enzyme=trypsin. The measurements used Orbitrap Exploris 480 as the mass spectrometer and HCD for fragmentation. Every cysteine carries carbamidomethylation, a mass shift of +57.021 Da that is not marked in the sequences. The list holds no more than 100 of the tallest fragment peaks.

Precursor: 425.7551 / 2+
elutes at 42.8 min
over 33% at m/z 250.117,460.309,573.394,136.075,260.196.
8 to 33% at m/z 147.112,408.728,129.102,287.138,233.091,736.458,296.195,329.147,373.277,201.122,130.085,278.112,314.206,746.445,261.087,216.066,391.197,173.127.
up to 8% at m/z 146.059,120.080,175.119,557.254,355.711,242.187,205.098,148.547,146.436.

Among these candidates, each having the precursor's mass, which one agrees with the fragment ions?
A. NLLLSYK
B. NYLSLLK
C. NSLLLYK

Result: B, NYLSLLK.

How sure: very high, 99%
Peak annotations:
m/z 129.102: y1-H2O
m/z 130.085: y1-NH3
m/z 136.075: imm Y
m/z 147.112: y1
m/z 173.127: internal-LS-CO
m/z 201.122: internal-LS
m/z 242.187: y2-H2O
m/z 250.117: a2
m/z 260.196: y2
m/z 261.087: b2-NH3
m/z 278.112: b2
m/z 296.195: internal-LSL-H2O
m/z 314.206: internal-LSL
m/z 373.277: y3
m/z 391.197: b3
m/z 460.309: y4
m/z 573.394: y5
m/z 736.458: y6